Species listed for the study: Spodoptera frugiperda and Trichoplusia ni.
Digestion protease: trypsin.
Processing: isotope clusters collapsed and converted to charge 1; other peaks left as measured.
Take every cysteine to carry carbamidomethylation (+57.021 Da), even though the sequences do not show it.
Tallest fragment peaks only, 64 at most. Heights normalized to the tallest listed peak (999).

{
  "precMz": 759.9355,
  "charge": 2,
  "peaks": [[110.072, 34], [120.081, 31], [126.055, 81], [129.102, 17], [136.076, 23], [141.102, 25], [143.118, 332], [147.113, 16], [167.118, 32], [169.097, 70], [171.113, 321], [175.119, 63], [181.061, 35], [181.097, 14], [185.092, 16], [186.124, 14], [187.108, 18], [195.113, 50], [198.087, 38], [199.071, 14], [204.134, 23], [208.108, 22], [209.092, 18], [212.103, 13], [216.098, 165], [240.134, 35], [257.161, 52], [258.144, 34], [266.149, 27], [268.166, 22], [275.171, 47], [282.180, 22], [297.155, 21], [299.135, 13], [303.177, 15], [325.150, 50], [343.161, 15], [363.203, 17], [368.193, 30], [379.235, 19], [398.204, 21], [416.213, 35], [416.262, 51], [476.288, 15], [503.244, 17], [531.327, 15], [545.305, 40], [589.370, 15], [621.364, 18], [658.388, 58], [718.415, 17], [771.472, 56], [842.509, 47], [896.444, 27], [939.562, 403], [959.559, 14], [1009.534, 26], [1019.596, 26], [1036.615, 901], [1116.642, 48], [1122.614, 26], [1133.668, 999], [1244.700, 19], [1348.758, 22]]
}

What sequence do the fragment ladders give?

The precursor, m/z 759.9355 with charge state 2+, has neutral mass 1517.856 Da.

The y series goes from the C-terminus, and its starting value is water plus a proton (19.018):
y1 175.119: +156.101 = R
y2 303.177: +128.058 = Q
y3 416.262: +113.085 = L/I
y4 545.305: +129.043 = E
y5 658.388: +113.083 = L/I
y6 771.472: +113.084 = L/I
y7 842.509: +71.037 = A
y8 939.562: +97.053 = P
y9 1036.615: +97.053 = P
y10 1133.668: +97.053 = P
y12 1348.758: +215.090 = tentatively N + T, or Q + S, order unknown
Taking the last y ion from MH+ leaves 170.11 = tentatively A + V, or G + L/I, order unknown

b ladder from the N-terminus, baseline proton = 1.007:
b2 171.113: +170.106 = tentatively A + V, or G + L/I, order unknown
b3 258.144: +87.031 = S

Joining the ladders at b 258.144 and y 1133.668: 128.06 = Q

So far the sequence reads {170.106}SQPPPALLELQR, with masses in place of the unread parts. L is written for L/I.

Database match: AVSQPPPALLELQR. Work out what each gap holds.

170.106 = AV (calculated 170.106)
Peptide mass: 1517.857 Da (calculated).

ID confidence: 0.99
Peak assignments: 141.102 -> internal PA-CO, 143.118 -> a2, 167.118 -> internal PP-CO, 169.097 -> internal PA, 171.113 -> b2, 175.119 -> y1, 187.108 -> internal VS, 195.113 -> internal PP, 198.087 -> internal SQ-H2O, 216.098 -> internal SQ, 240.134 -> b3-H2O, 258.144 -> b3, 266.149 -> internal PPA, 282.180 -> internal PAL, 303.177 -> y2, 363.203 -> internal PPPA, 368.193 -> b4-H2O, 379.235 -> internal PPAL, 416.262 -> y3, 476.288 -> internal PPPAL, 545.305 -> y4, 589.370 -> internal PPPALL, 621.364 -> internal PPALLE, 658.388 -> y5, 771.472 -> y6, 842.509 -> y7, 939.562 -> y8, 1019.596 -> y9-NH3, 1036.615 -> y9, 1116.642 -> y10-NH3, 1133.668 -> y10, 1244.700 -> y11-NH3, 1348.758 -> y12